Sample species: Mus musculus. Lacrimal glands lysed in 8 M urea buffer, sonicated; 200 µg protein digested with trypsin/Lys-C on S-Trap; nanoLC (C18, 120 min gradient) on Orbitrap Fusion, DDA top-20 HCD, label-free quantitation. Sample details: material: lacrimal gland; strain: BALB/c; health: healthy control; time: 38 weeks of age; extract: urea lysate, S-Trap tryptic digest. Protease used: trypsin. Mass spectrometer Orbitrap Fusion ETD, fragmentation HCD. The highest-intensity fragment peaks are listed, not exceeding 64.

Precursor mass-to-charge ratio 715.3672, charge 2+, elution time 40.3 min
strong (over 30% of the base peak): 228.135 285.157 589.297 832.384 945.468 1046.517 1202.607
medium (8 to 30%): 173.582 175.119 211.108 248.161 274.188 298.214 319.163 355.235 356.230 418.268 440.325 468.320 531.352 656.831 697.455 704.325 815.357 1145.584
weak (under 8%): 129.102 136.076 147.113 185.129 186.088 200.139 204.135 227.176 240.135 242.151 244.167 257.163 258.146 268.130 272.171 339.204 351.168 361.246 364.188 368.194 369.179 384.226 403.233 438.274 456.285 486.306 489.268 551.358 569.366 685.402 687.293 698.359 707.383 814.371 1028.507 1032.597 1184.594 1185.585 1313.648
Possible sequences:
1) VQGVTLQDGEEVR	99%
PTMs: none | Theoretical neutral mass: 1428.7209 Da | Intensity explained: 70% | From protein: Pyridine nucleotide-disulfide oxidoreductase domain-containing protein 2 (Pyroxd2, B9EIT1) | Organism: Mus musculus | Observed mass: 1428.720 Da
Interpreted peaks: {"y_11": 1202.607, "y_9": 1046.517, "b_3": 285.157, "y_7": 832.384, "y_5": 589.297, "b_2": 228.135, "y_8": 945.468, "y_6": 704.325, "b_2-NH3": 211.108, "y_10": 1145.584, "y_1": 175.119, "a_4": 356.230, "y_2": 274.188, "y_7-NH3": 815.357, "y_12-H2O(2+)": 656.831, "internal-LQ": 242.151, "y_7-H2O": 814.371, "internal-QG": 186.088, "b_4": 384.226, "y_12-NH3": 1313.648, "y_3": 403.233, "internal-GVT-H2O": 240.135, "internal-GVT": 258.146, "b_3-NH3": 268.130, "y_11-NH3": 1185.585, "a_2": 200.139, "y_9-H2O": 1028.507, "y_11-H2O": 1184.594, "y_6-NH3": 687.293, "a_3": 257.163}